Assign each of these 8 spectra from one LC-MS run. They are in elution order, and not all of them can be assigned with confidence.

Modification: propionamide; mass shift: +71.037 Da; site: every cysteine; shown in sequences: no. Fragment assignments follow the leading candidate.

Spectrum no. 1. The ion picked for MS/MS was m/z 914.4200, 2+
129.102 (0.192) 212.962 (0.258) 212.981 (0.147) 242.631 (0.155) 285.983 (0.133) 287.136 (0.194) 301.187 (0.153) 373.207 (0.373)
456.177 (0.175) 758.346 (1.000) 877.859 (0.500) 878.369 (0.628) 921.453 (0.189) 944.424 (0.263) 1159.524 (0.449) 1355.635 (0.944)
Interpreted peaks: 373.207 (y_3); 758.346 (y_6); 944.424 (y_7); 1159.524 (y_9); 1355.635 (y_11); 287.136 (b_3); 129.102 (y_1-H2O)
Likeliest peptide: TGQGEPVSQWPCNPEK, high
Chemical formula: C78H118N22O27S
Bond coverage: 6 of 15
Species: Bos taurus
Residues the ladder does not order: T1-Q3, G4-E5, P6-V7, S8-Q9, P11-N13, P14-K16

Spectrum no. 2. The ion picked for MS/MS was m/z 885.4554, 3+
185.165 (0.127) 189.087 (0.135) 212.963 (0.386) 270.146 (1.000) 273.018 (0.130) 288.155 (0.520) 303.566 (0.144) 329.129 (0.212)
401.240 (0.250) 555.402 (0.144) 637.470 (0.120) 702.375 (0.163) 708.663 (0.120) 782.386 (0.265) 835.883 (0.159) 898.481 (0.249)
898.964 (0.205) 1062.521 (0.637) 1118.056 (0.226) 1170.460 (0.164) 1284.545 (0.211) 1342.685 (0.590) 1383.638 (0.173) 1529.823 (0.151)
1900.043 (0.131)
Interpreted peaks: 702.375 (y_6); 1342.685 (y_12); 898.481 (y_17++); 1062.521 (y_20++); 189.087 (b_2); 288.155 (b_3); 401.240 (b_4); 1118.056 (y_21-NH3++); 270.146 (b_3-H2O); 329.129 (internal PGC)
Likeliest peptide: STVLQPGCPSVGIPHSGYVNAQLEK selected as M+2, high
Chemical formula: C116H186N32O37S
Bond coverage: 7 of 24
Species: Bos taurus
Residues the ladder does not order: S1-T2, P6-C8, P9-I13, P14-V19, N20-K25

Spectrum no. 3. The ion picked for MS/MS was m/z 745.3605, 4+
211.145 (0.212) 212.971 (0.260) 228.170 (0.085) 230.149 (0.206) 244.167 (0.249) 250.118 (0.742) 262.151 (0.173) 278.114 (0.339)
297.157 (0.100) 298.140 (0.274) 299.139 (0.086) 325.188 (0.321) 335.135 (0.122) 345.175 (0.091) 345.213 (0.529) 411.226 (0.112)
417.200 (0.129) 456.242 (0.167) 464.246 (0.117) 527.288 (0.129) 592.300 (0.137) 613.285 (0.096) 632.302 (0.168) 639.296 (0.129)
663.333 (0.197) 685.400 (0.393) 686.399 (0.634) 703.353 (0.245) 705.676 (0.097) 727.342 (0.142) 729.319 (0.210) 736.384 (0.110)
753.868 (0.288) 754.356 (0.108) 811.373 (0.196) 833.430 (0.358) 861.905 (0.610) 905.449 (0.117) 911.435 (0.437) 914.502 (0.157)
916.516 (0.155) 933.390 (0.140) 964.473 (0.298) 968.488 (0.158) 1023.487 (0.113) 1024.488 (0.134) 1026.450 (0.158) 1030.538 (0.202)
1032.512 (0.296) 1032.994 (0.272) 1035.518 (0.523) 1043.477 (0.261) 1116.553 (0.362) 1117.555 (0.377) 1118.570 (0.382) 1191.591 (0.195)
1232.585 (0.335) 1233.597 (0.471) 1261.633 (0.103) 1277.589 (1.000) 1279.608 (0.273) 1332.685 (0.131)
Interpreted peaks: 345.213 (y_3); 703.353 (y_6); 1277.589 (y_12); 639.296 (y_12++); 753.868 (y_14++); 811.373 (y_15++); 861.905 (y_16++); 911.435 (y_17++); 1032.512 (y_19++); 1116.553 (y_21++); 278.114 (b_2); 335.135 (b_3); 632.302 (b_6); 1043.477 (b_10); 230.149 (y_2-H2O); 456.242 (y_4-NH3); 1023.487 (y_19-H2O++); 729.319 (b_7-NH3); 1026.450 (b_10-NH3); 250.118 (a_2); 211.145 (internal PI); 298.140 (internal PAE); 325.188 (internal PIN); 345.175 (internal DTK); 411.226 (internal PAEL); 417.200 (internal VTDT)
Likeliest peptide: NYGSPINPAELVTDTKPTSSSDETQPTK selected as M+1, high
Chemical formula: C126H201N33O50
Bond coverage: 13 of 27
Species: Bos taurus
Residues the ladder does not order: N1-Y2, S4-I6, P8-A9, T15-K16, P17-D22, E23-Q25, P26-K28

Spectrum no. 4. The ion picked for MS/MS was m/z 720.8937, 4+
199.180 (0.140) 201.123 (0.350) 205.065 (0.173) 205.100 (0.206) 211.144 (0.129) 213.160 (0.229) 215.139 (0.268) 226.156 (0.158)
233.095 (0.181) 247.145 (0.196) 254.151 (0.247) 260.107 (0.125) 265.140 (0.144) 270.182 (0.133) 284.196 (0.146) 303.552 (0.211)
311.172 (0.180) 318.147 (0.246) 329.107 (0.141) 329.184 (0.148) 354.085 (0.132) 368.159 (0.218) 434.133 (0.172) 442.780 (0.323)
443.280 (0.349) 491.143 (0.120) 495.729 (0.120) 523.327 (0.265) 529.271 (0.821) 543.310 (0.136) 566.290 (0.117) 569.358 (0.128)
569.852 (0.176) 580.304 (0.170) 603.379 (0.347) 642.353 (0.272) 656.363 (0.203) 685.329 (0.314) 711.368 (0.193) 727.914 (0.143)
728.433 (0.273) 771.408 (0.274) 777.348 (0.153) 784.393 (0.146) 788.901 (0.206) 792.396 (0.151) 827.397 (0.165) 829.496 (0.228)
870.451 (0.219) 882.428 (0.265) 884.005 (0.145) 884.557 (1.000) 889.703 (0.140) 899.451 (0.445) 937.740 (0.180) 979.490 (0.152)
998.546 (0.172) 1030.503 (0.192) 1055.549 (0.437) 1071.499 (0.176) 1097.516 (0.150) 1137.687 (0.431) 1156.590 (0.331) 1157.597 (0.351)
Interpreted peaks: 603.379 (y_6); 884.557 (y_9); 442.780 (y_9++); 1137.687 (y_12); 569.358 (y_12++); 727.914 (y_15++); 213.160 (b_2); 270.182 (b_3); 580.304 (b_5); 979.490 (b_9-H2O); 254.151 (internal GPV); 318.147 (internal IM[Oxidation]G); 368.159 (internal GYF); 434.133 (internal SGCD); 443.280 (y_9++ iso1)
Likeliest peptide: IVGYFVSGCDPTIM[Oxidation]GIGPVPAISGALKK selected as M+3, moderate

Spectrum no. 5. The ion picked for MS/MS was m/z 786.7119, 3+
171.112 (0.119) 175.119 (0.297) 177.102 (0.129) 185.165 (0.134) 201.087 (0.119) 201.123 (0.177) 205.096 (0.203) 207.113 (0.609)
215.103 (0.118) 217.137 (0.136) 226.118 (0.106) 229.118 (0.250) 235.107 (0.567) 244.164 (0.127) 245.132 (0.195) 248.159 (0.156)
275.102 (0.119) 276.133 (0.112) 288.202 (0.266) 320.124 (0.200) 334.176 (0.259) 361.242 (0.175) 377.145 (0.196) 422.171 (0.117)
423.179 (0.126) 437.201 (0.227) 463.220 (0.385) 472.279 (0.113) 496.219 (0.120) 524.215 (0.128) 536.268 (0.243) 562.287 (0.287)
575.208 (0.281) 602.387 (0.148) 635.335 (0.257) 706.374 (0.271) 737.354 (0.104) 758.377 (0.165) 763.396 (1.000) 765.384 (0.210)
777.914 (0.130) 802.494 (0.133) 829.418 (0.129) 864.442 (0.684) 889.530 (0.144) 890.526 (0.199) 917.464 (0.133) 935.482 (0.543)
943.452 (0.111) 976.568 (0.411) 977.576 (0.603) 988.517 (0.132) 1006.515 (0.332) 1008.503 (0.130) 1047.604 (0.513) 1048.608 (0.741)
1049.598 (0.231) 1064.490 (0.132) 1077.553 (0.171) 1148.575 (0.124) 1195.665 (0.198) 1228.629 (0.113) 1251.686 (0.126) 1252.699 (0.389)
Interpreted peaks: 175.119 (y_1); 437.201 (y_3); 536.268 (y_4); 635.335 (y_5); 706.374 (y_6); 763.396 (y_7); 864.442 (y_8); 935.482 (y_9); 1006.515 (y_10); 1077.553 (y_11); 235.107 (b_2); 334.176 (b_3); 463.220 (b_4); 562.287 (b_5); 917.464 (y_9-H2O); 988.517 (y_10-H2O); 207.113 (a_2); 171.112 (internal AV); 201.087 (internal EA); 201.123 (internal VT); 229.118 (internal VE)
Likeliest peptide: SFVEVTEEGTEAAAATGAVVMMR selected as M+2, very high
Chemical formula: C99H162N26O36S2
Bond coverage: 14 of 22
Species: Bos taurus
Residues the ladder does not order: S1-F2, T6-A12

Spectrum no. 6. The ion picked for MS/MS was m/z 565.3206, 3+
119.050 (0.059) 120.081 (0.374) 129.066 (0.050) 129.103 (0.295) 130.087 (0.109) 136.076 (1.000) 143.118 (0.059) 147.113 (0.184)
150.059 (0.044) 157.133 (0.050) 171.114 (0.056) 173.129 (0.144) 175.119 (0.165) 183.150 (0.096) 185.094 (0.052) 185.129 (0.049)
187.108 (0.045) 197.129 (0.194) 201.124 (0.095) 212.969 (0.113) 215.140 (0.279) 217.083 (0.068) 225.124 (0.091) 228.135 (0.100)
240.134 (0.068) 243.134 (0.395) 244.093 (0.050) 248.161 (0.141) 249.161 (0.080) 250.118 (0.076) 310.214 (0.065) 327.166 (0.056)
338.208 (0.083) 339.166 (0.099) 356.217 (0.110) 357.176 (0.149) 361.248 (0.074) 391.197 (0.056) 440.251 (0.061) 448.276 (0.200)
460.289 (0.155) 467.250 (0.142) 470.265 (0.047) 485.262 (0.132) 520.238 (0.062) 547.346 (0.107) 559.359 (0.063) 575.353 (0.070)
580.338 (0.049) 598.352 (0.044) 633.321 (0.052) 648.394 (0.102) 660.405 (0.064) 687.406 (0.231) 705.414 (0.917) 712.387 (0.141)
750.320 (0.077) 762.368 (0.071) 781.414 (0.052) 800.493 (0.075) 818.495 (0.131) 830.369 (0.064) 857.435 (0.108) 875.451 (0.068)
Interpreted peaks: 147.113 (y_1); 248.161 (y_2); 361.248 (y_3); 448.276 (y_4); 547.346 (y_5); 648.394 (y_6); 705.414 (y_7); 818.495 (y_8); 243.134 (b_2); 356.217 (b_3); 485.262 (b_4); 712.387 (b_6); 875.451 (b_7); 129.103 (y_1-H2O); 130.087 (y_1-NH3); 687.406 (y_7-H2O); 800.493 (y_8-H2O); 225.124 (b_2-H2O); 338.208 (b_3-H2O); 467.250 (b_4-H2O); 580.338 (b_5-H2O); 857.435 (b_7-H2O); 215.140 (a_2); 143.118 (internal LG-CO); 171.114 (internal LG); 173.129 (internal TV-CO); 187.108 (internal VS); 201.124 (internal TV); 228.135 (internal LN); 339.166 (internal ELN-H2O); 357.176 (internal ELN); 391.197 (internal LNY); 470.265 (internal IELN); 520.238 (internal ELNY); 136.076 (immonium Y)
Likeliest peptide: ELIELNYLGTVSLTK selected as M+1, very high
Chemical formula: C77H129N17O25
Bond coverage: 12 of 14
Species: Bos taurus
Residues the ladder does not order: E1-L2, L5-N6

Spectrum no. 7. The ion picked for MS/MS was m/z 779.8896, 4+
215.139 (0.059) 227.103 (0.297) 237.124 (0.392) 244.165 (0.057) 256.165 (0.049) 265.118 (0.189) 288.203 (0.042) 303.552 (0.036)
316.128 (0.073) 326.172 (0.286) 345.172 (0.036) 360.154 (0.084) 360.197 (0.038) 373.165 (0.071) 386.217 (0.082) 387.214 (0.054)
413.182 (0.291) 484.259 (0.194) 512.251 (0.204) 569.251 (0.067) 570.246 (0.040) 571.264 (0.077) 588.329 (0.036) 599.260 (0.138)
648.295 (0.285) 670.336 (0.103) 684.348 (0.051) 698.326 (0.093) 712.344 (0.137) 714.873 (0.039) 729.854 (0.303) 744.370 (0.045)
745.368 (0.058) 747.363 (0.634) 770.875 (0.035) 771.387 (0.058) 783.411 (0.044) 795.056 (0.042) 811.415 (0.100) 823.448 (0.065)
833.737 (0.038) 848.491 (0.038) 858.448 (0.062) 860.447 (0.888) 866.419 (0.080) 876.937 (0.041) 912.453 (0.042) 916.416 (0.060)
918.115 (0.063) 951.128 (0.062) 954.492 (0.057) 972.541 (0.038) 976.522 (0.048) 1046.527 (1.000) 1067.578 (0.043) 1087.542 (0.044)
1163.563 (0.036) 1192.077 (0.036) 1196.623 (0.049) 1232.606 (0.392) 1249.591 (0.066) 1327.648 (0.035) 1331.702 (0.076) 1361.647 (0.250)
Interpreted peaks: 360.197 (y_3); 823.448 (y_7); 954.492 (y_8); 1067.578 (y_9); 1196.623 (y_10); 1327.648 (y_11); 876.937 (y_15++); 912.453 (y_16++); 976.522 (y_17++); 918.115 (y_25+++); 951.128 (y_26+++); 265.118 (b_2); 237.124 (a_2)
Likeliest peptide: TYVGVVDGEDEKASPQLMEIMNHVLGQR selected as M+1, high
Chemical formula: C133H215N37O45S2
Bond coverage: 11 of 27
Species: Bos taurus
Residues the ladder does not order: T1-Y2, G4-E11, S14-L17, N22-L25, G26-R28

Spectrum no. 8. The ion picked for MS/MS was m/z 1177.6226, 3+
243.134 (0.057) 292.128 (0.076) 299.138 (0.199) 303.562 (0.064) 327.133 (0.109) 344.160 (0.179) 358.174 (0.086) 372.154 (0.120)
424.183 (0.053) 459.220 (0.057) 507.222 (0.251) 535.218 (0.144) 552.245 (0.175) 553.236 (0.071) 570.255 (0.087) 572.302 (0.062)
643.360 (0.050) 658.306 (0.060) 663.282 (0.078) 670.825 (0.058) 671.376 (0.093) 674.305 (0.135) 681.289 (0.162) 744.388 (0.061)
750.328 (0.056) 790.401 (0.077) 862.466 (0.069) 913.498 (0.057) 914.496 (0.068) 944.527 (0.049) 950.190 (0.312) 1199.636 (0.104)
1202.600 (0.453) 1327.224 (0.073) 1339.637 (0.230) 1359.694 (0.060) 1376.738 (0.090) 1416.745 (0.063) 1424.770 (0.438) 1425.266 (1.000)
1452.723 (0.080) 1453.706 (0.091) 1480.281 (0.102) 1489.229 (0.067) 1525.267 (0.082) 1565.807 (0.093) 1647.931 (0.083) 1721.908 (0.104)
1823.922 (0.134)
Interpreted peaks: 1202.600 (y_10); 1339.637 (y_11); 1452.723 (y_12); 1565.807 (y_13); 1721.908 (y_15); 1424.770 (y_25++); 553.236 (b_4); 681.289 (b_5); 572.302 (y_5-H2O); 1480.281 (y_26-NH3++); 372.154 (b_3-H2O); 535.218 (b_4-H2O); 663.282 (b_5-H2O); 358.174 (internal PPY); 424.183 (internal PYY); 459.220 (internal PPYT); 552.245 (internal PYYQ); 671.376 (internal PPYTLV); 1425.266 (y_25++ iso1)
Likeliest peptide: EPYYQPPYTLVLELTGVLLHPEWSLATGWR selected as M+2, low

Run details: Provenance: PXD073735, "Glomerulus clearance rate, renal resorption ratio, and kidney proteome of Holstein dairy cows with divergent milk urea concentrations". Species: Bos taurus. The sample: strain: German Holstein; material: kidney cortex and medulla; medium: total mixed ration, 15% crude protein. Enzyme used for proteolysis: trypsin. Acquisition was done on Q Exactive HF.